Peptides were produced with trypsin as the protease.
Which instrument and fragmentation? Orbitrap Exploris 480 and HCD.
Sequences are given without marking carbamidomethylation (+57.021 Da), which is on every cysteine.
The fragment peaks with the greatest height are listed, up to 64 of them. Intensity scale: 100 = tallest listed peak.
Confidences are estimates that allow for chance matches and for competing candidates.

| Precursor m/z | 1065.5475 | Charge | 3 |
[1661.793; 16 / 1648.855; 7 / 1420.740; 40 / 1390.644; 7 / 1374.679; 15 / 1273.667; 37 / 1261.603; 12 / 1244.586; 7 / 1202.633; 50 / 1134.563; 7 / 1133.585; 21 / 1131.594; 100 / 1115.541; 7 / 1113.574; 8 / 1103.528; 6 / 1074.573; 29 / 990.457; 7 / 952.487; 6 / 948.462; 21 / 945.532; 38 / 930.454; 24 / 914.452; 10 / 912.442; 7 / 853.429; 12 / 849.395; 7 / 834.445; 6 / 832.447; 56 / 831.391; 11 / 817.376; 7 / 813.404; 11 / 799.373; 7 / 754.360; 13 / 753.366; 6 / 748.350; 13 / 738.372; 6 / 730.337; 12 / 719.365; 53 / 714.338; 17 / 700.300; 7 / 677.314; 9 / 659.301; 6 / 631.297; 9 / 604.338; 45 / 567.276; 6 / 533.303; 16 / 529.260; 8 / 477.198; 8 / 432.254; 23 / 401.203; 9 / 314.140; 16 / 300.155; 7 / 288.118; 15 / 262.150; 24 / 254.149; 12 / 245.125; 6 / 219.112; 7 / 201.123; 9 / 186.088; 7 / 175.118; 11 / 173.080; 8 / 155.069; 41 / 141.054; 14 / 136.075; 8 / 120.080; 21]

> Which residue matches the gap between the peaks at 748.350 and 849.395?
The gap is 101.045, which matches threonine (T), residue mass 101.048.

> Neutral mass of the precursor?
The value is 3193.621 Da, the product of (m/z − 1.00728) and 3.

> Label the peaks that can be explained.
175.118: y1
262.150: y2
432.254: y4
533.303: y5
604.338: y6
719.365: y7
832.447: y8
945.532: y9
1074.573: y10
1131.594: y11
1202.633: y12
1273.667: y13
1420.740: y14
1648.855: y16
201.123: b2
748.350: b7
849.395: b8
948.462: b9
1261.603: b12
1374.679: b13
1661.793: b16
245.125: y2-NH3
1113.574: y11-H2O
254.149: b3-H2O
567.276: b6-H2O
730.337: b7-H2O
831.391: b8-H2O
930.454: b9-H2O
1115.541: b11-H2O
1244.586: b12-NH3
186.088: internal-GQ
219.112: internal-FA
288.118: internal-TAD
300.155: internal-ADI
401.203: internal-ITAD
477.198: internal-PSEY
677.314: internal-PSEYTV
120.080: immonium F
136.075: immonium Y

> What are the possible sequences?
LSAPSEYTVGQQITADIFAAGELIDATGISR (0.99)